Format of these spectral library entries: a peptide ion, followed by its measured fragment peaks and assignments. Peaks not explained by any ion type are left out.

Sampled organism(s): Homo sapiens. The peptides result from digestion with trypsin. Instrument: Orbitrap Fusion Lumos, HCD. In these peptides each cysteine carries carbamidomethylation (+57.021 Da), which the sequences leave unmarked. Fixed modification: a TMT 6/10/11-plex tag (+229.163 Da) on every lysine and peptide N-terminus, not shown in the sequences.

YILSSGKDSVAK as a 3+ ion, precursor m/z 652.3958
136.075	176	imm(Y)
230.170	999	whole tag
365.240	171	a1
376.275	302	y1
393.234	406	b1
447.314	176	y2
506.320	249	b2
619.402	177	b3
633.414	372	y4
661.890	281	b8++
662.393	375	b8++ iso1
668.898	141	y9++
669.400	211	y9++ iso1
725.437	258	y10++
781.976	190	y11++
782.479	247	y11++ iso1
Chance of being right: 99%

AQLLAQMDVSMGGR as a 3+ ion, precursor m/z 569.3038
158.091	62	y1-NH3
175.118	145	y1
187.107	55	internal-VS
200.102	104	internal-AQ
230.169	472	whole tag
272.134	62	y3-NH3
289.162	75	y3
301.206	68	b1
420.203	125	y4
429.266	447	b2
481.714	66	y9-H2O++
490.209	56	y5-NH3
507.234	385	y5
514.352	137	a3
542.350	999	b3
606.303	407	y6
627.439	58	a4
655.434	630	b4
721.332	423	y7
726.472	320	b5
852.370	361	y8
854.533	186	b6
963.406	122	y9-NH3
980.434	110	y9
1051.466	103	y10
1100.595	58	b8
Chance of being right: 99%

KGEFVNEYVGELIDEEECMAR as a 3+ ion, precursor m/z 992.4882
120.080	258	imm(F)
136.075	235	imm(Y)
175.118	226	y1
187.071	88	internal-GE
230.170	464	whole tag
460.782	119	b4++
567.339	265	b6++
631.861	999	b7++
713.392	755	b8++
762.928	192	b9++
791.434	226	b10++
855.964	326	b11++
912.512	97	b12++
924.370	127	y7
1039.389	352	y8
1152.480	218	y9
1451.608	338	y12
Chance of being right: 99%

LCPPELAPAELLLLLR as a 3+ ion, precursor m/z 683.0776
141.102	147	internal-AP-CO
158.092	32	y1-NH3
169.097	179	internal-AP
175.118	143	y1
195.112	40	internal-PP
227.102	44	internal-PE
227.175	28	internal-LL
230.170	105	whole tag
271.176	33	y2-NH3
288.203	82	y2
298.140	265	internal-PAE
324.155	126	internal-PPE
343.254	107	b1
401.288	93	y3
411.224	149	internal-PELA
437.239	40	internal-PPEL
475.289	63	a2
484.187	38	internal-CPPE
503.286	995	b2
508.277	51	internal-PPELA
514.373	196	y4
519.341	125	y9++
524.309	53	internal-PAELL
600.339	99	b3
627.456	233	y5
637.394	71	internal-PAELLL
740.540	216	y6
798.436	98	a5
826.434	999	b5
869.582	310	y7
911.519	42	a6
939.517	273	b6
940.611	258	y8
982.559	41	a7
1010.554	384	b7
1020.653	28	y9-NH3
1037.672	997	y9
1108.709	113	y10
1221.787	36	y11
1222.797	45	y11 iso1
Chance of being right: 99%